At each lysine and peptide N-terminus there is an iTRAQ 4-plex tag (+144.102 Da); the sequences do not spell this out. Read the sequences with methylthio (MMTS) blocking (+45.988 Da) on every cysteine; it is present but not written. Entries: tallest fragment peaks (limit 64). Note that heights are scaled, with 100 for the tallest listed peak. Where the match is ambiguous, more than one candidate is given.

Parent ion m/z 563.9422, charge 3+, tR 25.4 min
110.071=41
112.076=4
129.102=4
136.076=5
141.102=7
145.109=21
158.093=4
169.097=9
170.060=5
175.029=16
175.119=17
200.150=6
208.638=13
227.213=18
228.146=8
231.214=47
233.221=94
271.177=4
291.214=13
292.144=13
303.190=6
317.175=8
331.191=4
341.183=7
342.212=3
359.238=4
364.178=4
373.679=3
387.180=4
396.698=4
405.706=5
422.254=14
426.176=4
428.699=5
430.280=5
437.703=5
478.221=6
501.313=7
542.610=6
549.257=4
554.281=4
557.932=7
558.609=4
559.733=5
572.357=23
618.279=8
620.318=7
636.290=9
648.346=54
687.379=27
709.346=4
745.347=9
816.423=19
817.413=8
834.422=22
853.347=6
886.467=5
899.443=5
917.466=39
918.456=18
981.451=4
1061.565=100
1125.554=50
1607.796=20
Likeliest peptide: WM[+15.9949]ASHTEDAAAALR (0.99)
Modified residues: oxidation on M2; Theoretical neutral mass: 1688.8062 Da; Intensity explained: 32%; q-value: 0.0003; Neutral mass: 1688.805 Da
Fragment assignments: 110.071 (immonium H) | 145.109 (tag ion) | 158.093 (y1-NH3) | 175.119 (y1) | 271.177 (y2-NH3) | 303.190 (a1) | 331.191 (b1) | 342.212 (y3-NH3) | 359.238 (y3) | 387.180 (b5^2) | 428.699 (b6-H2O^2) | 430.280 (y4) | 437.703 (b6^2) | 478.221 (b2) | 501.313 (y5) | 542.610 (precursor-CH4SO^3) | 549.257 (b3) | 557.932 (precursor-H2O^3) | 559.733 (b8^2) | 572.357 (y6) | 618.279 (b4-H2O) | 636.290 (b4) | 687.379 (y7) | 816.423 (y8) | 899.443 (y9-H2O) | 917.466 (y9)

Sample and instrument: The study covers Triticum aestivum and Triticum turgidum subsp. durum. The sample: material: wholemeal flour (grain); extract: total extractable protein (50% 1-propanol, Tris-HCl, DTT), tryptic peptides; itraq mix: control cultivar (114, 116) and ATI-silenced line (115, 117). Proteolysis: trypsin. Instrument = Q Exactive HF.